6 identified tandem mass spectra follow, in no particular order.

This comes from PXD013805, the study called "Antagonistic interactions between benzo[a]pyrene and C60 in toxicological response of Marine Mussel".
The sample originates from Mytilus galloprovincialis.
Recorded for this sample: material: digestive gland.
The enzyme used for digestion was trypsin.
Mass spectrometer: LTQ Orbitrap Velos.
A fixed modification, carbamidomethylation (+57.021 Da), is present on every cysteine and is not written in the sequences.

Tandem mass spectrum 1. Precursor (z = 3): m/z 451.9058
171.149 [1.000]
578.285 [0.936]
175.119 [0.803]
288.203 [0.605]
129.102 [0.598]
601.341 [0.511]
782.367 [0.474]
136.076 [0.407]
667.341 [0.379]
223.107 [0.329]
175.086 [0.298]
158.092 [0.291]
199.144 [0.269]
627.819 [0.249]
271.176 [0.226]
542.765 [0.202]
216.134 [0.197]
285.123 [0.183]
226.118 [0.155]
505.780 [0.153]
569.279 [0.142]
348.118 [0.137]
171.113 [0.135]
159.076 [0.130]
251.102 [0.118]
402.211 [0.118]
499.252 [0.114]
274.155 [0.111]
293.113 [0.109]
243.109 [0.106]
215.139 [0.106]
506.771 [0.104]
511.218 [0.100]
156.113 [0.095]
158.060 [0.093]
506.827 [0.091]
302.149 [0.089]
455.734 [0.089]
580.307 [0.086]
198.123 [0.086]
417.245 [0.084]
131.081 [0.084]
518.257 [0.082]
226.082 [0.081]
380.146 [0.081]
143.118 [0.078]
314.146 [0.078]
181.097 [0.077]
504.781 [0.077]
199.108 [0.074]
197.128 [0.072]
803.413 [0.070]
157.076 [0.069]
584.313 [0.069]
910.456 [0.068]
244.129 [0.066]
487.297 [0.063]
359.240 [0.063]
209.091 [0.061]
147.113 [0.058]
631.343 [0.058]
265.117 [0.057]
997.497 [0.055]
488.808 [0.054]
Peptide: VVASSKDSYELR - very high
Molecular formula: C58H96N16O21 | Species: Mytilus galloprovincialis
Peak annotations:
171.149 [1.000] = a2
578.285 [0.936] = y10^2+
175.119 [0.803] = y1
288.203 [0.605] = y2
129.102 [0.598] = ?
601.341 [0.511] = ?
782.367 [0.474] = y6
136.076 [0.407] = imm Y
667.341 [0.379] = y5
223.107 [0.329] = internal SY-28
175.086 [0.298] = ?
158.092 [0.291] = y1-17
199.144 [0.269] = b2
627.819 [0.249] = y11^2+
271.176 [0.226] = y2-17
542.765 [0.202] = y9^2+
216.134 [0.197] = internal SK
285.123 [0.183] = ?
226.118 [0.155] = ?
505.780 [0.153] = ?
569.279 [0.142] = y10-18^2+
348.118 [0.137] = ?
171.113 [0.135] = internal VA
159.076 [0.130] = internal AS
251.102 [0.118] = internal SY
402.211 [0.118] = ?
499.252 [0.114] = y8^2+
274.155 [0.111] = ?
293.113 [0.109] = internal YE
243.109 [0.106] = ?
215.139 [0.106] = ?
506.771 [0.104] = ?
511.218 [0.100] = ?
156.113 [0.095] = ?
158.060 [0.093] = ?
506.827 [0.091] = ?
302.149 [0.089] = ?
455.734 [0.089] = y7^2+
580.307 [0.086] = y4
198.123 [0.086] = internal SK-18
417.245 [0.084] = y3
131.081 [0.084] = internal AS-28
518.257 [0.082] = ?
226.082 [0.081] = ?
380.146 [0.081] = internal SYE
143.118 [0.078] = internal VA-28
314.146 [0.078] = ?
181.097 [0.077] = ?
504.781 [0.077] = ?
199.108 [0.074] = ?
197.128 [0.072] = ?
803.413 [0.070] = ?
157.076 [0.069] = ?
584.313 [0.069] = ?
910.456 [0.068] = y7
244.129 [0.066] = internal KD
487.297 [0.063] = ?
359.240 [0.063] = ?
209.091 [0.061] = ?
147.113 [0.058] = ?
631.343 [0.058] = ?
265.117 [0.057] = internal YE-28
997.497 [0.055] = y8
488.808 [0.054] = ?

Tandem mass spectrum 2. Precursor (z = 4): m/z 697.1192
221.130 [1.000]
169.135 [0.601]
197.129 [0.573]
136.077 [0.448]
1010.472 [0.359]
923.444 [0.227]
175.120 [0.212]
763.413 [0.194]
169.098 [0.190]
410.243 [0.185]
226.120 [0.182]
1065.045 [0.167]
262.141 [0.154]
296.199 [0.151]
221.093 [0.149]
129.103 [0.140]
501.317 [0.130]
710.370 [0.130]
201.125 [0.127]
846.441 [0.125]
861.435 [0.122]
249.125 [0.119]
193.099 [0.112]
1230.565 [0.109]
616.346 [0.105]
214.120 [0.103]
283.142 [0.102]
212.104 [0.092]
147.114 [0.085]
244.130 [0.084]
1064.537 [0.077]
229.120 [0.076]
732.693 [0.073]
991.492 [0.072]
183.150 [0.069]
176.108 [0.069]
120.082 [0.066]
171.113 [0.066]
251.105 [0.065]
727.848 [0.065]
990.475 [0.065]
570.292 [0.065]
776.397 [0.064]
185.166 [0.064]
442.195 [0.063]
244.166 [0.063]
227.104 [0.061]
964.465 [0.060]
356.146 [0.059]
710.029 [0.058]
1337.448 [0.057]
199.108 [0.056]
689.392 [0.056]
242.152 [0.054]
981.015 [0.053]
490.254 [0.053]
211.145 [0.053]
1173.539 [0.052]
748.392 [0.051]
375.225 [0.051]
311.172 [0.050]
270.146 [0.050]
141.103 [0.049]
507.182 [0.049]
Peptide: TFPVVNPATGDKIVDIQEGDKADIDK - high
Molecular formula: C122H197N31O43 | Species: Mytilus galloprovincialis
Peak annotations:
221.130 [1.000] = a2
169.135 [0.601] = ?
197.129 [0.573] = ?
136.077 [0.448] = ?
1010.472 [0.359] = ?
923.444 [0.227] = ?
175.120 [0.212] = ?
763.413 [0.194] = ?
169.098 [0.190] = ?
410.243 [0.185] = internal PVVN
226.120 [0.182] = ?
1065.045 [0.167] = y20^2+ iso1
262.141 [0.154] = y2
296.199 [0.151] = internal PVV
221.093 [0.149] = ?
129.103 [0.140] = y1-18
501.317 [0.130] = ?
710.370 [0.130] = y20^3+ iso1
201.125 [0.127] = ?
846.441 [0.125] = y24^3+
861.435 [0.122] = y8
249.125 [0.119] = b2
193.099 [0.112] = ?
1230.565 [0.109] = ?
616.346 [0.105] = ?
214.120 [0.103] = ?
283.142 [0.102] = internal NPA
212.104 [0.092] = ?
147.114 [0.085] = y1
244.130 [0.084] = y2-18
1064.537 [0.077] = y20^2+
229.120 [0.076] = ?
732.693 [0.073] = ?
991.492 [0.072] = ?
183.150 [0.069] = ?
176.108 [0.069] = ?
120.082 [0.066] = imm F
171.113 [0.066] = ?
251.105 [0.065] = ?
727.848 [0.065] = ?
990.475 [0.065] = y9
570.292 [0.065] = internal PATGDK
776.397 [0.064] = ?
185.166 [0.064] = ?
442.195 [0.063] = internal PATGD
244.166 [0.063] = ?
227.104 [0.061] = ?
964.465 [0.060] = ?
356.146 [0.059] = ?
710.029 [0.058] = y20^3+
1337.448 [0.057] = ?
199.108 [0.056] = ?
689.392 [0.056] = y6
242.152 [0.054] = ?
981.015 [0.053] = ?
490.254 [0.053] = y4
211.145 [0.053] = ?
1173.539 [0.052] = ?
748.392 [0.051] = ?
375.225 [0.051] = y3
311.172 [0.050] = internal VNP
270.146 [0.050] = internal PAT
141.103 [0.049] = ?
507.182 [0.049] = ?

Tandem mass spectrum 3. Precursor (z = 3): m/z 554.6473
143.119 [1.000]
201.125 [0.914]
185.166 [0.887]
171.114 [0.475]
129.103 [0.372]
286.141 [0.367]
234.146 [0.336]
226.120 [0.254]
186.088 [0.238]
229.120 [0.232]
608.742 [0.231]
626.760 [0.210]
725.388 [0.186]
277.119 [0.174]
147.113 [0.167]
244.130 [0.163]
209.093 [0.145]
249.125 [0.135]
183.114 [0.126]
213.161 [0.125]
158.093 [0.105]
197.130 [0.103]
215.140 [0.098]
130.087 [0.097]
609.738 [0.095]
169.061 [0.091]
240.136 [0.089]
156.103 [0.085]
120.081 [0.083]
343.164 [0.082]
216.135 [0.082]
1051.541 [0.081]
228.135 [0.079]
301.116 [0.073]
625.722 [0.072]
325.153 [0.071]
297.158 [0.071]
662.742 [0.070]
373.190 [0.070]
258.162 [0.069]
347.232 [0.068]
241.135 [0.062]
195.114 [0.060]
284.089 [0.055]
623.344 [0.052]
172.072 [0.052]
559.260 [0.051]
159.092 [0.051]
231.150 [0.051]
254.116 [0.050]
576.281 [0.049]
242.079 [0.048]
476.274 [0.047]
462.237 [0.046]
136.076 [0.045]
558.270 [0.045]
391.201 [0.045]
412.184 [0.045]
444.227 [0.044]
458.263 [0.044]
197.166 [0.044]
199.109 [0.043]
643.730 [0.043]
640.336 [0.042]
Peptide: VIGIDINADKFELSK - very high
Molecular formula: C75H124N18O24 | Species: Mytilus galloprovincialis
Peak annotations:
143.119 [1.000] = ?
201.125 [0.914] = ?
185.166 [0.887] = a2
171.114 [0.475] = ?
129.103 [0.372] = y1-18
286.141 [0.367] = internal GID
234.146 [0.336] = y2
226.120 [0.254] = ?
186.088 [0.238] = ?
229.120 [0.232] = ?
608.742 [0.231] = ?
626.760 [0.210] = ?
725.388 [0.186] = y13^2+
277.119 [0.174] = ?
147.113 [0.167] = y1
244.130 [0.163] = ?
209.093 [0.145] = ?
249.125 [0.135] = ?
183.114 [0.126] = ?
213.161 [0.125] = b2
158.093 [0.105] = ?
197.130 [0.103] = ?
215.140 [0.098] = ?
130.087 [0.097] = y1-17
609.738 [0.095] = ?
169.061 [0.091] = ?
240.136 [0.089] = ?
156.103 [0.085] = ?
120.081 [0.083] = imm F
343.164 [0.082] = internal DIN
216.135 [0.082] = y2-18
1051.541 [0.081] = y9
228.135 [0.079] = ?
301.116 [0.073] = internal NAD
625.722 [0.072] = ?
325.153 [0.071] = ?
297.158 [0.071] = ?
662.742 [0.070] = ?
373.190 [0.070] = ?
258.162 [0.069] = ?
347.232 [0.068] = y3
241.135 [0.062] = ?
195.114 [0.060] = ?
284.089 [0.055] = ?
623.344 [0.052] = y5
172.072 [0.052] = ?
559.260 [0.051] = ?
159.092 [0.051] = ?
231.150 [0.051] = ?
254.116 [0.050] = ?
576.281 [0.049] = ?
242.079 [0.048] = ?
476.274 [0.047] = y4
462.237 [0.046] = internal ADKF
136.076 [0.045] = ?
558.270 [0.045] = ?
391.201 [0.045] = internal DKF
412.184 [0.045] = ?
444.227 [0.044] = ?
458.263 [0.044] = y4-18
197.166 [0.044] = ?
199.109 [0.043] = ?
643.730 [0.043] = ?
640.336 [0.042] = y11^2+

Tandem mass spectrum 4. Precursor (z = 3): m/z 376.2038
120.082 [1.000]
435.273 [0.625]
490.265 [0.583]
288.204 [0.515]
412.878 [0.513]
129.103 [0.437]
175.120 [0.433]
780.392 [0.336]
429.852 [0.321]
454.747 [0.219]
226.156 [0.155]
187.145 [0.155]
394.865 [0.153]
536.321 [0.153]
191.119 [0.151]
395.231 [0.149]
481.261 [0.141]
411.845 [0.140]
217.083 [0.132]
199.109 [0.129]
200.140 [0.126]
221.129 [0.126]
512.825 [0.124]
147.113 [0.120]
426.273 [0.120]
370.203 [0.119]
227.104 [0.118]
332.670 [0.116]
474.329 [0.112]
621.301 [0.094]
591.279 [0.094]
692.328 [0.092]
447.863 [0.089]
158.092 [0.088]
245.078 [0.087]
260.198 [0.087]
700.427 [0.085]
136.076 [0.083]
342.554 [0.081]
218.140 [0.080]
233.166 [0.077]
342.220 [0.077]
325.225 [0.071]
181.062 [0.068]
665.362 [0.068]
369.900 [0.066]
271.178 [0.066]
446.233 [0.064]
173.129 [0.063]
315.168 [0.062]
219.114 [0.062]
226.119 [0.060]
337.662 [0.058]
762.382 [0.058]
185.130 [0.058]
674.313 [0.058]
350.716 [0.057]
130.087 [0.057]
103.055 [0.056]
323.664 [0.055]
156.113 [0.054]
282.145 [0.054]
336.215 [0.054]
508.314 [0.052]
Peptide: FAKDETFLR - very high
Molecular formula: C52H79N13O15 | Species: Mytilus galloprovincialis
Peak annotations:
120.082 [1.000] = imm F
435.273 [0.625] = y3
490.265 [0.583] = y8^2+
288.204 [0.515] = y2
412.878 [0.513] = ?
129.103 [0.437] = ?
175.120 [0.433] = y1
780.392 [0.336] = y6
429.852 [0.321] = ?
454.747 [0.219] = y7^2+
226.156 [0.155] = ?
187.145 [0.155] = ?
394.865 [0.153] = ?
536.321 [0.153] = y4
191.119 [0.151] = a2
395.231 [0.149] = ?
481.261 [0.141] = y8-18^2+
411.845 [0.140] = ?
217.083 [0.132] = internal DE-28
199.109 [0.129] = ?
200.140 [0.126] = internal AK
221.129 [0.126] = ?
512.825 [0.124] = ?
147.113 [0.120] = ?
426.273 [0.120] = ?
370.203 [0.119] = p-18^3+
227.104 [0.118] = ?
332.670 [0.116] = ?
474.329 [0.112] = ?
621.301 [0.094] = ?
591.279 [0.094] = b5
692.328 [0.092] = b6
447.863 [0.089] = ?
158.092 [0.088] = y1-17
245.078 [0.087] = internal DE
260.198 [0.087] = ?
700.427 [0.085] = ?
136.076 [0.083] = ?
342.554 [0.081] = ?
218.140 [0.080] = y3^2+
233.166 [0.077] = ?
342.220 [0.077] = ?
325.225 [0.071] = ?
181.062 [0.068] = ?
665.362 [0.068] = y5
369.900 [0.066] = ?
271.178 [0.066] = y2-17
446.233 [0.064] = y7-17^2+
173.129 [0.063] = ?
315.168 [0.062] = internal AKD
219.114 [0.062] = b2
226.119 [0.060] = ?
337.662 [0.058] = b6-18^2+
762.382 [0.058] = y6-18
185.130 [0.058] = ?
674.313 [0.058] = b6-18
350.716 [0.057] = ?
130.087 [0.057] = ?
103.055 [0.056] = ?
323.664 [0.055] = ?
156.113 [0.054] = ?
282.145 [0.054] = ?
336.215 [0.054] = ?
508.314 [0.052] = ?

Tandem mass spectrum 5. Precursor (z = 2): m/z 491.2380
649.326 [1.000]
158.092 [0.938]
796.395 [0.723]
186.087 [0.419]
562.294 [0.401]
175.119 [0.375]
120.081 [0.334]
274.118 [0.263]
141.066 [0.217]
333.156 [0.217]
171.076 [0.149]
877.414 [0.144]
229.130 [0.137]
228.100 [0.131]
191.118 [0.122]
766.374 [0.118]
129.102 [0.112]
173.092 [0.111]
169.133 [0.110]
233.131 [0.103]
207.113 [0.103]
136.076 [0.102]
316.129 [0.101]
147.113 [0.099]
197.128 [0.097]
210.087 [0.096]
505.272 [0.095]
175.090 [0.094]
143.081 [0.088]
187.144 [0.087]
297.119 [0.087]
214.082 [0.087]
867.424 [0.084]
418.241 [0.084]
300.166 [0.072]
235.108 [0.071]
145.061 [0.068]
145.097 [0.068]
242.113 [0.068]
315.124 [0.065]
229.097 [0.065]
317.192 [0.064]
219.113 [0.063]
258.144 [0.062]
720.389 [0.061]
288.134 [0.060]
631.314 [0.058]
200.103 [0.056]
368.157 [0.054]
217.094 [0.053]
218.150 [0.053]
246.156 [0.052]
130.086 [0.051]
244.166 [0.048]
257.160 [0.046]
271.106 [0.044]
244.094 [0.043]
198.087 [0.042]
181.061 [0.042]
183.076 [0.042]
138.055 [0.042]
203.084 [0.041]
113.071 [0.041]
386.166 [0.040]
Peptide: NAFSGSTAAR - very high
Molecular formula: C40H64N14O15 | Species: Mytilus galloprovincialis
Peak annotations:
649.326 [1.000] = y7
158.092 [0.938] = a2
796.395 [0.723] = y8
186.087 [0.419] = b2
562.294 [0.401] = y6
175.119 [0.375] = y1
120.081 [0.334] = imm F
274.118 [0.263] = ?
141.066 [0.217] = ?
333.156 [0.217] = b3
171.076 [0.149] = ?
877.414 [0.144] = ?
229.130 [0.137] = y2-17
228.100 [0.131] = ?
191.118 [0.122] = internal AF-28
766.374 [0.118] = ?
129.102 [0.112] = ?
173.092 [0.111] = internal TA
169.133 [0.110] = ?
233.131 [0.103] = ?
207.113 [0.103] = internal FS-28
136.076 [0.102] = ?
316.129 [0.101] = b3-17
147.113 [0.099] = ?
197.128 [0.097] = ?
210.087 [0.096] = ?
505.272 [0.095] = y5
175.090 [0.094] = ?
143.081 [0.088] = internal AA
187.144 [0.087] = ?
297.119 [0.087] = ?
214.082 [0.087] = ?
867.424 [0.084] = y9
418.241 [0.084] = y4
300.166 [0.072] = y3-17
235.108 [0.071] = internal FS
145.061 [0.068] = internal SG
145.097 [0.068] = internal TA-28
242.113 [0.068] = ?
315.124 [0.065] = ?
229.097 [0.065] = ?
317.192 [0.064] = y3
219.113 [0.063] = internal AF
258.144 [0.062] = ?
720.389 [0.061] = ?
288.134 [0.060] = ?
631.314 [0.058] = y7-18
200.103 [0.056] = ?
368.157 [0.054] = ?
217.094 [0.053] = ?
218.150 [0.053] = ?
246.156 [0.052] = y2
130.086 [0.051] = ?
244.166 [0.048] = ?
257.160 [0.046] = ?
271.106 [0.044] = ?
244.094 [0.043] = ?
198.087 [0.042] = ?
181.061 [0.042] = ?
183.076 [0.042] = ?
138.055 [0.042] = ?
203.084 [0.041] = ?
113.071 [0.041] = ?
386.166 [0.040] = ?

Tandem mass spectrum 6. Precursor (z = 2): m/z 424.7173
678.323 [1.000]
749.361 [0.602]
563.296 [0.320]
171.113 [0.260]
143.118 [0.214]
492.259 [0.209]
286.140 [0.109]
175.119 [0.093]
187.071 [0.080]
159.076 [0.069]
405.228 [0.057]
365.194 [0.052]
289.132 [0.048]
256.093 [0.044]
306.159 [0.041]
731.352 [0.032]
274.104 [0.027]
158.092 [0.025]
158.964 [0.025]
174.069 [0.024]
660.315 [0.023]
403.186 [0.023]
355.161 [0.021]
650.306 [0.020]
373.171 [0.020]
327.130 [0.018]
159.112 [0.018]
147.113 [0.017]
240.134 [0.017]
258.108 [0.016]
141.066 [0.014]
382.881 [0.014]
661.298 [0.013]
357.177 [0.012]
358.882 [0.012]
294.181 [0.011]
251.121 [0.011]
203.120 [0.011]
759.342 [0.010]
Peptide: VADASVMR - very high
Molecular formula: C34H61N11O12S
Peak annotations:
678.323 [1.000] = y6
749.361 [0.602] = y7
563.296 [0.320] = y5
171.113 [0.260] = b2
143.118 [0.214] = a2
492.259 [0.209] = y4
286.140 [0.109] = b3
175.119 [0.093] = y1
187.071 [0.080] = internal AD
159.076 [0.069] = internal AS
405.228 [0.057] = y3
365.194 [0.052] = ?
289.132 [0.048] = y2-17
256.093 [0.044] = internal DAS-18
306.159 [0.041] = y2
731.352 [0.032] = y7-18
274.104 [0.027] = internal DAS
158.092 [0.025] = y1-17
158.964 [0.025] = ?
174.069 [0.024] = ?
660.315 [0.023] = y6-18
403.186 [0.023] = ?
355.161 [0.021] = ?
650.306 [0.020] = ?
373.171 [0.020] = internal DASV
327.130 [0.018] = ?
159.112 [0.018] = ?
147.113 [0.017] = ?
240.134 [0.017] = ?
258.108 [0.016] = internal ADA
141.066 [0.014] = internal AS-18
382.881 [0.014] = ?
661.298 [0.013] = y6-17
357.177 [0.012] = b4
358.882 [0.012] = ?
294.181 [0.011] = ?
251.121 [0.011] = ?
203.120 [0.011] = ?
759.342 [0.010] = ?